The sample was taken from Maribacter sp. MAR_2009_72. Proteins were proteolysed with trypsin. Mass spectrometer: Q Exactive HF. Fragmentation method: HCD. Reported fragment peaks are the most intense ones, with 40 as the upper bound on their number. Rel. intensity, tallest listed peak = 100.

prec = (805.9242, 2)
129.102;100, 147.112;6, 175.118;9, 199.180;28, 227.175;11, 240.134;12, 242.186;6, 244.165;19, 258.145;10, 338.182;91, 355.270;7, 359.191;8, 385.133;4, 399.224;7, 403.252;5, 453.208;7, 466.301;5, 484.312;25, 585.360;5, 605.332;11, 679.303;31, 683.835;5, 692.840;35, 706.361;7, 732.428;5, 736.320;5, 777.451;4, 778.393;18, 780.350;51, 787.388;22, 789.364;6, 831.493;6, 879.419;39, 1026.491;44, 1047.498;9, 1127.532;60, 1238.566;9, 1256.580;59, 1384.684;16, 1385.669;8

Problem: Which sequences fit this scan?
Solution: LIKETFVTPEDYR
Conf.: very high
Other possibilities: none close

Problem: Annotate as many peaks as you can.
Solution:
y1: 175.118
a2: 199.180
b2: 227.175
int(KE-H2O): 240.134
int(IK): 242.186
int(KE): 258.145
y2: 338.182
b3: 355.270
int(KET): 359.191
y3: 453.208
b4-H2O: 466.301
b4: 484.312
b5: 585.360
y5: 679.303
y11-H2O^2: 683.835
y11^2: 692.840
b6: 732.428
y6: 780.350
b7: 831.493
y7: 879.419
y8: 1026.491
y9: 1127.532
y10-H2O: 1238.566
y10: 1256.580
y11: 1384.684

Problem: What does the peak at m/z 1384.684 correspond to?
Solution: The signal at m/z 1384.684 is annotated y11: the last 11 residues (KETFVTPEDYR), charge 1+.

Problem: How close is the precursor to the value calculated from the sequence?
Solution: Calculated m/z: 805.9249; error: -0.8 ppm.

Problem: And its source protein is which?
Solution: L-glutamate gamma-semialdehyde dehydrogenase (pruA, A0ABU7IXB1, Maribacter cobaltidurans), residues 525 to 537.